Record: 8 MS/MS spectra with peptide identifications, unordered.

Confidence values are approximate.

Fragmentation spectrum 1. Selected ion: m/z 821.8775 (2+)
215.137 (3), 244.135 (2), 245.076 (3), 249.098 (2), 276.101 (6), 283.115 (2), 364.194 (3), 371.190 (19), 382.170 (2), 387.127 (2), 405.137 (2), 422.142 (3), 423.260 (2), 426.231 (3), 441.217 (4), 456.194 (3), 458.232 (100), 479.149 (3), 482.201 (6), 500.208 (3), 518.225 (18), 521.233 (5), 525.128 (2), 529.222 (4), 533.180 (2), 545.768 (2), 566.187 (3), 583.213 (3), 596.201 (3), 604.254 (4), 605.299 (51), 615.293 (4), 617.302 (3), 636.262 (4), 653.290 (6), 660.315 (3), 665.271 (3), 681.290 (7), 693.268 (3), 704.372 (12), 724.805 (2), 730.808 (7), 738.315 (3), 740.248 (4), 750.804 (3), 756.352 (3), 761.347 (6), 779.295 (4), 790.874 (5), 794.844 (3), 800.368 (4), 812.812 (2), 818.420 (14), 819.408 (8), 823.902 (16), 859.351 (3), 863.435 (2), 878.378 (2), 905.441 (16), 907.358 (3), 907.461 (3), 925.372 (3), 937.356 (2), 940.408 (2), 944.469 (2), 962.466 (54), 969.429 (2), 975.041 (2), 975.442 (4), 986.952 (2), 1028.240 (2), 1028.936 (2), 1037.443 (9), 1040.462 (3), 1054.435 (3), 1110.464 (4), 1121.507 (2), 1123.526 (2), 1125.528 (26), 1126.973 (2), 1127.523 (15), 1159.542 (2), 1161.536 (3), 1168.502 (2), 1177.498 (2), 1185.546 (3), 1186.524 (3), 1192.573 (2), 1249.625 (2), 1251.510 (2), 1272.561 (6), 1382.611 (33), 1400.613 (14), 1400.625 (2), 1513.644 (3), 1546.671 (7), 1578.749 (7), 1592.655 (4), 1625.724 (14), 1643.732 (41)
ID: LEQM[+15.9949]YGSNVFPEGR
Certainty: 99%
Lower-ranked matches: nothing close
Molecular formula: C71H107N19O24S | Theoretical neutral mass: 1641.7457 Da | Bonds covered: 9 of 13 | From protein: Sperm equatorial segment protein 1 (Spesp1, Q9D5A0) | Order taken from the database: L1-E2, P11-R14
Interpreted peaks: 215.137: a2 | 276.101: QM[+15.9949] internal | 371.190: b3 | 458.232: y4 | 500.208: b4-H2O | 518.225: b4 | 605.299: y5 | 653.290: a5 | 681.290: b5 | 704.372: y6 | 738.315: b6 | 761.347: b7-CH4SO | 818.420: y7 | 905.441: y8 | 944.469: y9-H2O | 962.466: y9 | 1125.528: y10 | 1168.502: b10-NH3 | 1272.561: y11 | 1382.611: y12-H2O | 1400.625: y12

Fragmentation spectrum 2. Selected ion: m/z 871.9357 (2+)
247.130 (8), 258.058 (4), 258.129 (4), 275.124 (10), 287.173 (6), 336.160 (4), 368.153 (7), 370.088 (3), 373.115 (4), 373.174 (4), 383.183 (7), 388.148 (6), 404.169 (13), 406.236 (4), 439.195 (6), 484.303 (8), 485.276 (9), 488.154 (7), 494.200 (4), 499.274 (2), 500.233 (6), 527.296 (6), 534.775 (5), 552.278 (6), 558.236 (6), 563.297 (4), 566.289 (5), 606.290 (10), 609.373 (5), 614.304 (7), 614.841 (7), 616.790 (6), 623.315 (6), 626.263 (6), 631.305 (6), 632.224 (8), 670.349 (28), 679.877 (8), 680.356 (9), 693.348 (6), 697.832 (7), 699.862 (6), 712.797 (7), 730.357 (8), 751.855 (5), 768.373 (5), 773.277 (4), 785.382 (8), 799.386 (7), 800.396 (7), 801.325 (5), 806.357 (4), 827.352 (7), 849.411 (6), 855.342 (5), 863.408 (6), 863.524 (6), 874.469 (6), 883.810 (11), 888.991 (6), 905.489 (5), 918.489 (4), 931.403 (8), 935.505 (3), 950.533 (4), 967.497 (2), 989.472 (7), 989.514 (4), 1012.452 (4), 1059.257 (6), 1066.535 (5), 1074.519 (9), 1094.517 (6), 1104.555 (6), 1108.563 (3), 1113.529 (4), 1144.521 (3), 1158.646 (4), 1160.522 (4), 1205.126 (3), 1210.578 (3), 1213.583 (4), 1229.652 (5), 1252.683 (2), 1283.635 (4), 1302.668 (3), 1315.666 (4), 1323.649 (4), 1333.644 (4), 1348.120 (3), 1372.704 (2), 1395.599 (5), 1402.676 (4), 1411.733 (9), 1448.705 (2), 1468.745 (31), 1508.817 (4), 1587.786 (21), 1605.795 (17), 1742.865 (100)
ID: HHPADFTPAVHASLDK
Certainty: 90%
Lower-ranked matches: nothing close
Molecular formula: C78H115N23O23 | Theoretical neutral mass: 1741.8536 Da | Bonds covered: 6 of 15 | Order taken from the database: P3-D5, F6-T7, P8-V10, A12-K16
Interpreted peaks: 247.130: a2 | 275.124: b2 | 558.236: b5 | 670.349: y6 | 806.357: b7 | 863.408: precursor-NH3^2+ | 1210.578: b11 | 1283.635: y12-NH3 | 1468.745: y14 | 1587.786: y15-H2O | 1605.795: y15 | 1742.865: precursor

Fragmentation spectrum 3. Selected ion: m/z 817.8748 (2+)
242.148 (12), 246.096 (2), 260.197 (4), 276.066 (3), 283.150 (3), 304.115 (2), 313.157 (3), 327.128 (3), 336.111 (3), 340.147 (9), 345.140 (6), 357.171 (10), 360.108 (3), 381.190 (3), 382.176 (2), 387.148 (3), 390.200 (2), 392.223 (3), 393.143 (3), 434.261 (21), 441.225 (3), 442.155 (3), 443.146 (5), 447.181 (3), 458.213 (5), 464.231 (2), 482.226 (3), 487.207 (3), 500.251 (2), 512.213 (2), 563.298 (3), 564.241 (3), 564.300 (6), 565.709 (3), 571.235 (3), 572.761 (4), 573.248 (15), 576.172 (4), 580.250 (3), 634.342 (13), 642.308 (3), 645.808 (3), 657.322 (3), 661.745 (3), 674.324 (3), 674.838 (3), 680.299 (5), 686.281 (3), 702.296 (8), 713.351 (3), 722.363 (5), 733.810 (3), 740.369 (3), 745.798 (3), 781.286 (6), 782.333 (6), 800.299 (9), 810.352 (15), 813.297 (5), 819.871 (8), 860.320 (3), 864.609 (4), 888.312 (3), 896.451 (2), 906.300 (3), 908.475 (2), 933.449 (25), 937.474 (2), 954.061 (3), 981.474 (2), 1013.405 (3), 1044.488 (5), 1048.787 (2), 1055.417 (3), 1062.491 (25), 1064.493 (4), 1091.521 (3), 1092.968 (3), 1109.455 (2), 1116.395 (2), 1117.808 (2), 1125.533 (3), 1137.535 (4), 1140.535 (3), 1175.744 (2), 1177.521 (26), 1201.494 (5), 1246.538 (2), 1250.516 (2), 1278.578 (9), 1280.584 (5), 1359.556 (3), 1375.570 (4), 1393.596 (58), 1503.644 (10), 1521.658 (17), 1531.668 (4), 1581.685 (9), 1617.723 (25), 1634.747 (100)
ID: LQDTDEDPSAESSLK
Certainty: 99%
Lower-ranked matches: nothing close
Molecular formula: C66H107N17O31 | Theoretical neutral mass: 1633.7319 Da | Bonds covered: 10 of 14 | From protein: RIKEN cDNA 2810408A11 gene (2810408A11Rik, Q6NSU2) | Order taken from the database: D7-S9, L14-K15
Interpreted peaks: 242.148: b2 | 260.197: y2 | 304.115: ESS internal | 327.128: QDT-H2O internal | 340.147: b3-NH3 | 345.140: QDT internal | 357.171: b3 | 434.261: y4 | 563.298: y5 | 573.248: b5 | 580.250: y11-H2O^2+ | 634.342: y6 | 702.296: b6 | 800.299: b7-NH3 | 933.449: y9 | 1044.488: y10-H2O | 1055.417: b10-NH3 | 1062.491: y10 | 1177.521: y11 | 1201.494: b11 | 1278.578: y12 | 1375.570: b13 | 1393.596: y13 | 1503.644: y14-H2O | 1521.658: y14 | 1634.747: precursor

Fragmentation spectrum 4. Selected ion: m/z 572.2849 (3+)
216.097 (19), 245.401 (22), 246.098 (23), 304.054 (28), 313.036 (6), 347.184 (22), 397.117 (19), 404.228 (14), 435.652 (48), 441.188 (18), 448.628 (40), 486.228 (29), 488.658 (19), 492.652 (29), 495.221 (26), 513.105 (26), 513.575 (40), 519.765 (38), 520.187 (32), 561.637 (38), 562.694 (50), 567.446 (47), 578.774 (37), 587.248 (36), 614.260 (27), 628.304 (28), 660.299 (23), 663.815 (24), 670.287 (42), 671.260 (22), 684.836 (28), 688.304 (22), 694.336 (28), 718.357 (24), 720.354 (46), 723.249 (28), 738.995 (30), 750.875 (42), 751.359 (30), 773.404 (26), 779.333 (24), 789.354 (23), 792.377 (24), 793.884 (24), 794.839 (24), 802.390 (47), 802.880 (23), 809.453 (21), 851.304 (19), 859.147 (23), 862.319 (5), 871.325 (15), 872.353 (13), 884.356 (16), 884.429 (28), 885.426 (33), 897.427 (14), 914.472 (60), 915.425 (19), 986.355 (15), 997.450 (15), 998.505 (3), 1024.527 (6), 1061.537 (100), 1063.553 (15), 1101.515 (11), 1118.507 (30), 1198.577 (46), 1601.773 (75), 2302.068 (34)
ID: ITNTSHFPVSFHAEK
Certainty: 99%
Lower-ranked matches: nothing close
Molecular formula: C78H115N21O23 | Theoretical neutral mass: 1713.8475 Da | Bonds covered: 8 of 14 | From protein: Hydrocephalus-inducing protein (Hydin, Q80W93) | Order taken from the database: N3-S5, P8-V9, S10-H12, E14-K15
Interpreted peaks: 684.836: b12^2+ | 718.357: y6 | 720.354: b13^2+ | 750.875: y13^2+ | 792.377: y14-H2O^2+ | 914.472: y8 | 1061.537: y9 | 1198.577: y10 | 1601.773: y14

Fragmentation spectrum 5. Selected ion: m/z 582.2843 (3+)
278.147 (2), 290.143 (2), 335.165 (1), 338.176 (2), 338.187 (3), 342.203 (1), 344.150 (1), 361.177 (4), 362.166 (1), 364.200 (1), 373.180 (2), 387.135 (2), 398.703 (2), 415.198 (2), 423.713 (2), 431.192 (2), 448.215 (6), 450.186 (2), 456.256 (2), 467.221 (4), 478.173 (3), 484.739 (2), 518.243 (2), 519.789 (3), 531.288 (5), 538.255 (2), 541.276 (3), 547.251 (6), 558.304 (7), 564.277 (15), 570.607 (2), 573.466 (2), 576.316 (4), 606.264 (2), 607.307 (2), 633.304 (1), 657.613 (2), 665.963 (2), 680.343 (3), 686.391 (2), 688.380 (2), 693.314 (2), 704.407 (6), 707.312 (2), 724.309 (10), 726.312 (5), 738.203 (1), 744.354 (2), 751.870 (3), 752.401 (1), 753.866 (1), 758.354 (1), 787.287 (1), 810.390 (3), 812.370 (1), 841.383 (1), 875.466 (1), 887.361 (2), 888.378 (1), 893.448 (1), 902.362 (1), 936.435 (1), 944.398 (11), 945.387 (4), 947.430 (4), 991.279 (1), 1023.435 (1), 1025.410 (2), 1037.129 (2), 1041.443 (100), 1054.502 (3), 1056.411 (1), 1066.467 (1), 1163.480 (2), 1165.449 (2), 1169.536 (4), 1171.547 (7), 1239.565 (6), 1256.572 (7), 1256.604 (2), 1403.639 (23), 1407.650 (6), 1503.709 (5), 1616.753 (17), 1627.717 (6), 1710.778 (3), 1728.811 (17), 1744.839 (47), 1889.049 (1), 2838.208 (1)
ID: KNVFSKPGYC[+57.0215]PEYR
Certainty: 99%
Lower-ranked matches: nothing close
Molecular formula: C79H117N21O22S | Theoretical neutral mass: 1743.8403 Da | Bonds covered: 12 of 13 | From protein: WAP four-disulfide core domain protein 15B (Wfdc15b, Q9JHY4) | Order taken from the database: Y13-R14
Interpreted peaks: 338.187: y2 | 387.135: C[+57.0215]PE internal | 448.215: NVFS internal | 467.221: y3 | 478.173: PGYC[+57.0215] internal | 547.251: y4-NH3 | 558.304: b5-H2O | 564.277: y4 | 576.316: b5 | 686.391: b6-H2O | 693.314: y11-H2O^2+ | 704.407: b6 | 724.309: y5 | 751.870: y12^2+ | 887.361: y6 | 944.398: y7 | 1023.435: y8-H2O | 1041.443: y8 | 1169.536: y9 | 1239.565: y10-NH3 | 1256.572: y10 | 1403.639: y11 | 1407.650: b12 | 1616.753: y13 | 1744.839: precursor

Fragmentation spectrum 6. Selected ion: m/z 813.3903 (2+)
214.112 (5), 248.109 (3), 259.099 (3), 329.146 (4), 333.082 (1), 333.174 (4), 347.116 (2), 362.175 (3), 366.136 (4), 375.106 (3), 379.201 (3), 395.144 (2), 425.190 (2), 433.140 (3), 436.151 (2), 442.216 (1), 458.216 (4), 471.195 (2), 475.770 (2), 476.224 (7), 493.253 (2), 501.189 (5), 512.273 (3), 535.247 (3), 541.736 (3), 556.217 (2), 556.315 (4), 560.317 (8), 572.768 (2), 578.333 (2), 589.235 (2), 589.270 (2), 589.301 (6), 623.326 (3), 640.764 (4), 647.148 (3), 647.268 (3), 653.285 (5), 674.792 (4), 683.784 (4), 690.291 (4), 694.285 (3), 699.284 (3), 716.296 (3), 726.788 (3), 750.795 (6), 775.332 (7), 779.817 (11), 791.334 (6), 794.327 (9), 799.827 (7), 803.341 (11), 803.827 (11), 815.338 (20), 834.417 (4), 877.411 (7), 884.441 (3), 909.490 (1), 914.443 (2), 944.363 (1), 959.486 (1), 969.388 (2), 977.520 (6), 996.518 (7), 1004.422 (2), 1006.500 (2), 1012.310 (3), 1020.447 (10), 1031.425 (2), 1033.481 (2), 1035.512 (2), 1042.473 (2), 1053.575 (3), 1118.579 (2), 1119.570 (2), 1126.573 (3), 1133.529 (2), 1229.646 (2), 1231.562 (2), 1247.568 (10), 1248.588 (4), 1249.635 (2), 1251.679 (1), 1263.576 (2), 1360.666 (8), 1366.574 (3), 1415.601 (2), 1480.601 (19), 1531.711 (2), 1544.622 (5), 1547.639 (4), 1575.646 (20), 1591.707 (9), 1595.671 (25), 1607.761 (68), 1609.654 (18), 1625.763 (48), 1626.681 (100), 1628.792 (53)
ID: QHLNLNNSEQLC[+57.0215]R
Certainty: 90%
Lower-ranked matches: nothing close
Molecular formula: C65H108N24O23S | Theoretical neutral mass: 1624.7740 Da | Bonds covered: 5 of 12 | From protein: Phosphatidylserine lipase ABHD16A (Abhd16a, Q9Z1Q2) | Order taken from the database: Q1-H2, S8-R13
Interpreted peaks: 248.109: b2-H2O | 362.175: b3-NH3 | 379.201: b3 | 476.224: b4-NH3 | 493.253: b4 | 589.301: b5-NH3 | 775.332: y6-NH3 | 834.417: b7 | 1020.447: y8 | 1033.481: b9-NH3 | 1133.529: y9 | 1247.568: y10 | 1360.666: y11 | 1625.763: precursor

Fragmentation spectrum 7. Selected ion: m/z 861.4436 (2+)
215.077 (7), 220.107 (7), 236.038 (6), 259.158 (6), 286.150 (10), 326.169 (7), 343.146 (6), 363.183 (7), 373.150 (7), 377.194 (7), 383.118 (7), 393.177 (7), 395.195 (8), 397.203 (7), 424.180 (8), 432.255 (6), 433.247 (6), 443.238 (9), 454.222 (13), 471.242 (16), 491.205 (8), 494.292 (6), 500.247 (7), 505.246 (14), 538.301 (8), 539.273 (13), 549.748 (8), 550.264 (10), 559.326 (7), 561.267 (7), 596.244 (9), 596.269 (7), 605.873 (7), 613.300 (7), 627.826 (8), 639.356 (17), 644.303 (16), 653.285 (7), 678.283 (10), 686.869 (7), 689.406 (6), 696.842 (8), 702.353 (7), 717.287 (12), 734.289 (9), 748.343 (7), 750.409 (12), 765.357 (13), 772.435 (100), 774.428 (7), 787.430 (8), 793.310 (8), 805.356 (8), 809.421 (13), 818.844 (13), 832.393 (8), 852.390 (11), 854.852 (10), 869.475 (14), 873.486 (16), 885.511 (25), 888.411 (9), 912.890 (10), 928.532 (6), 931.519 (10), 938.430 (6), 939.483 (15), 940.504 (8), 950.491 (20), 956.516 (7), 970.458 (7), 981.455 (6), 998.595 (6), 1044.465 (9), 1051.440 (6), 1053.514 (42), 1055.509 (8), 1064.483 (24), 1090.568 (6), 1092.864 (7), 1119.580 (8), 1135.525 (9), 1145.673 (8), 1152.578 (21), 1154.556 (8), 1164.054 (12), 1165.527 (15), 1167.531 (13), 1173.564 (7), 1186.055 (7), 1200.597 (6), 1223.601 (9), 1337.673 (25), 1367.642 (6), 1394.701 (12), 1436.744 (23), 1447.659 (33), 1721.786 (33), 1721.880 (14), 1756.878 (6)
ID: WVVNAVNC[+57.0215]SLFSAVR
Certainty: 90%
Lower-ranked matches: nothing close
Molecular formula: C77H120N22O21S | Theoretical neutral mass: 1720.8719 Da | Bonds covered: 7 of 14 | From protein: Repressor of RNA polymerase III transcription MAF1 homolog (Maf1, Q9D0U6) | Order taken from the database: W1-V2, C8-F11, S12-R15
Interpreted peaks: 286.150: b2 | 432.255: y4 | 939.483: y8 | 1053.514: y9 | 1152.578: y10 | 1223.601: y11 | 1337.673: y12 | 1436.744: y13 | 1721.880: precursor

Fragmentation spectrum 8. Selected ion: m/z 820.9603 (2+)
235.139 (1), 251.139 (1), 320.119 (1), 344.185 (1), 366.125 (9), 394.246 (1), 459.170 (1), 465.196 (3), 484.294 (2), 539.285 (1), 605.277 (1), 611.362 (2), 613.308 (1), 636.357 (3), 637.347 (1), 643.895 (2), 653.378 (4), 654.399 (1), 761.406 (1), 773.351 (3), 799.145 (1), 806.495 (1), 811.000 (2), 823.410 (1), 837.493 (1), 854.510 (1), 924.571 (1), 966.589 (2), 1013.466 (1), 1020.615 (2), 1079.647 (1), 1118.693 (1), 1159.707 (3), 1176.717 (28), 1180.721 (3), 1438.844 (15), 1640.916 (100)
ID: SDYVPLLSLPQRPR
Certainty: 90%
Lower-ranked matches: nothing close
Molecular formula: C74H121N21O21 | Theoretical neutral mass: 1639.9046 Da | Bonds covered: 6 of 13 | From protein: Tektin bundle-interacting protein 1 (Tektip1, A6H6Q4) | Order taken from the database: S1-D2, L7-L9, P10-R14
Interpreted peaks: 366.125: b3 | 465.196: b4 | 636.357: y5-NH3 | 653.378: y5 | 966.589: y8 | 1079.647: y9 | 1159.707: y10-NH3 | 1176.717: y10 | 1438.844: y12

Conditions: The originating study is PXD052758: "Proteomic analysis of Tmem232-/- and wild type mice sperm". Organism(s): Mus musculus. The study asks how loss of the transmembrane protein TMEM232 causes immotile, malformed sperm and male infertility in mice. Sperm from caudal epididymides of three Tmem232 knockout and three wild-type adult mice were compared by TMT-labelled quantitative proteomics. The proteins were cleaved with trypsin. Acquisition instrument: timsTOF Pro. The software merged each recognised isotope cluster into one peak at charge 1.